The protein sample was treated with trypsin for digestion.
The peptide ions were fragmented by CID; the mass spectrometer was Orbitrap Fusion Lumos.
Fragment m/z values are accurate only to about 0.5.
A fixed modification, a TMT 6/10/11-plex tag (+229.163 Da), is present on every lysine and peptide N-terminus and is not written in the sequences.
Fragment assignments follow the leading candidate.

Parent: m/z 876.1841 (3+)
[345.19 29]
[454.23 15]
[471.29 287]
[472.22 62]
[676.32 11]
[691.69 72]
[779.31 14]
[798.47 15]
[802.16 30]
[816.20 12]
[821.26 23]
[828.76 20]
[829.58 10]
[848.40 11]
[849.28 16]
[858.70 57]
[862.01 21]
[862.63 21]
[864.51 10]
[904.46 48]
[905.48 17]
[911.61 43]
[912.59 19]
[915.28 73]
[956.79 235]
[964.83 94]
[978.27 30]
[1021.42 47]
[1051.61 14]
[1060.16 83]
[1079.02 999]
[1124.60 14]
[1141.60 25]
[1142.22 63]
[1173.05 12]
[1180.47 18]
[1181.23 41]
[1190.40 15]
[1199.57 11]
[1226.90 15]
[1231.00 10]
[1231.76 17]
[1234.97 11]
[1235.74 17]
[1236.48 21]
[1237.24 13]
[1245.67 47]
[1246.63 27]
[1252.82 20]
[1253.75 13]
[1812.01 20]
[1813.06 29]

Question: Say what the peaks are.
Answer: 471.29: y4 | 798.47: y7 | 911.61: y8 | 691.69: y10++ | 862.01: y13++ | 1141.60: y18++ | 345.19: b1 | 676.32: b4 | 904.46: b6 | 1245.67: b9 | 802.16: b10++ | 858.70: b11++ | 915.28: b12++ | 964.83: b13++ | 1021.42: b14++ | 1079.02: b15++ | 1812.01: b12-NH3 | 472.22: y4 isotope | 905.48: b6 isotope | 912.59: y8 isotope | 1246.63: b9 isotope

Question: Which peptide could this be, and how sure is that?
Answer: DPYALDLIDKLLVLDPAQR
ID confidence: confident, 99%
Next best: none

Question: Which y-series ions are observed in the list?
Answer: y4, y7, y8, y10, y13 and y18.

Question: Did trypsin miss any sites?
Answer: Cleavage did not occur after K10; the total is 1.

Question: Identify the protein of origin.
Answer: Cyclin-dependent kinase 9 (CDK9, P50750), residues 285 to 303.